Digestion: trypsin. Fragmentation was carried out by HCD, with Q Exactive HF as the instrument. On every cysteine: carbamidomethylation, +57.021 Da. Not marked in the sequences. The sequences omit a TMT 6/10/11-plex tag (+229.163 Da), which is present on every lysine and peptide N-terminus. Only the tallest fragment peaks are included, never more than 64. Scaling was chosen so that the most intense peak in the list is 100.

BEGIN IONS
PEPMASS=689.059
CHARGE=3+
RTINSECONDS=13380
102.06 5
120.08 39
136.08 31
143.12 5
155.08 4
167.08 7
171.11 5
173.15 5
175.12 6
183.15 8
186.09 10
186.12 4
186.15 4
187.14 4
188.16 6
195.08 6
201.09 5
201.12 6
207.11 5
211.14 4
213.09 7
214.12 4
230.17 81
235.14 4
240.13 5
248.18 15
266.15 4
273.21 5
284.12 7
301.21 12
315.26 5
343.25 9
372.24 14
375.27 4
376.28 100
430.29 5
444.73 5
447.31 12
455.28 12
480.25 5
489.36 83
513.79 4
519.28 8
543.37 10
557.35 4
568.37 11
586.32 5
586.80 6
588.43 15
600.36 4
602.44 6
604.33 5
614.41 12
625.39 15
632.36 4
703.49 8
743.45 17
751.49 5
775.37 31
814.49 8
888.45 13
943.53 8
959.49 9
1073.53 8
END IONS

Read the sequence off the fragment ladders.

Precursor m/z 689.059 at 3+ works out to 2064.155 Da neutral mass.

For the y series, read from the C-terminus and start from water plus a proton (19.018):
y1 376.28: +357.26 = K(+229.16)
y2 489.36: +113.08 = L/I
y3 588.43: +99.07 = V
y4 751.49: +163.06 = Y
Gap from the last y ion to MH+: 1313.67 = unidentified residues

In the b series, reading runs from the N-terminus and begins at a proton (1.007):
b1 343.25: +342.24 = L/I with the terminal +229.16
b2 430.29: +87.04 = S
b? 775.37: +345.08 = unidentified residues
b? 888.45: +113.08 = L/I
b? 959.49: +71.04 = A
b? 1073.53: +114.04 = N

Joining the ladders at b 1073.53 and y 751.49: 241.15 = perhaps L/I + Q (order unknown)

These steps get as far as LS{345.08}LAN{241.15}YVLK, leaving the gaps open. Mass does not tell L from I, so L stands for either.

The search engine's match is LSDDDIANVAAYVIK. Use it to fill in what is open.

345.08: DDD, 345.081 by calculation
241.15: VAA, 241.143 by calculation
Whole peptide: calculated 2064.151 Da, measured 2064.155.

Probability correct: 0.99
Peaks accounted for: 136.08 is Y immonium; 143.12 is int VA-CO; 171.11 is int VA; 186.09 is int AN; 186.12 is int NV-CO; 214.12 is int NV; 230.17 is intact tag; 315.26 is a1; 343.25 is b1; 376.28 is y1; 430.29 is b2; 489.36 is y2; 588.43 is y3; 751.49 is y4; 775.37 is b5; 888.45 is b6; 959.49 is b7; 1073.53 is b8
Looks chimeric with: LSLAEAETM[Oxidation]AVTILK [z=3] - 543.37 is b3; 602.44 is y3; 614.41 is b4; 703.49 is y4; 743.45 is b5; 814.49 is b6; 943.53 is b7